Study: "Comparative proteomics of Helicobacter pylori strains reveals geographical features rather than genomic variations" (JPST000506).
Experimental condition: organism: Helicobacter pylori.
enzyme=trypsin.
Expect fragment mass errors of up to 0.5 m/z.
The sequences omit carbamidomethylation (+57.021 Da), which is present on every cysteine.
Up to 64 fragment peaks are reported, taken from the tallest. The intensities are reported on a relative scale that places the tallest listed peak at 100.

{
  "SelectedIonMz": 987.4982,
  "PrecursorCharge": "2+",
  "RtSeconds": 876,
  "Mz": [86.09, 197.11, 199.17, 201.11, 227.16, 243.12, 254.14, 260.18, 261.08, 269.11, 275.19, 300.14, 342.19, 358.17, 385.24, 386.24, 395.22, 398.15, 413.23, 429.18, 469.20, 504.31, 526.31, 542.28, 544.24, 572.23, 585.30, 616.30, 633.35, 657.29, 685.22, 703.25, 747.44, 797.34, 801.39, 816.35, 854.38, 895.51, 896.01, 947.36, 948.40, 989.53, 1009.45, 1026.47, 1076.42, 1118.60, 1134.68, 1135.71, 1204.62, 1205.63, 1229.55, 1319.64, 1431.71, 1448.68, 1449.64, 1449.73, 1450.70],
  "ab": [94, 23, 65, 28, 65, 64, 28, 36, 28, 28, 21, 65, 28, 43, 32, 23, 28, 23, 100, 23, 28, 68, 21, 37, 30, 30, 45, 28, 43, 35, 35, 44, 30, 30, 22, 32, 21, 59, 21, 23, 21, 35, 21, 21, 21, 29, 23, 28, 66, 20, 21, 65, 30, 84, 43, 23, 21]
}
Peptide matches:
1. ILADIEDSQNEIEMLLK: 0.99
PTMs: none; Formula: C85H144N20O31S; Mass error: -10.6 ppm; Matched intensity: 41%; Cleavages seen: 9 of 16; Observed mass: 1972.982 Da; Order taken from the database: A3-D4, S8-Q9, N10-I12, M14-L15, L16-K17
Ion assignments: {"260.18": "y2", "504.31": "y4", "633.35": "y5", "989.53": "y8", "1204.62": "y10", "1319.64": "y11", "1448.68": "y12", "227.16": "b2", "413.23": "b4", "526.31": "b5", "243.12": "y2-NH3", "616.30": "y5-NH3", "395.22": "b4-H2O", "199.17": "a2", "385.24": "a4", "1205.63": "y10+i", "1449.64": "y12+i"}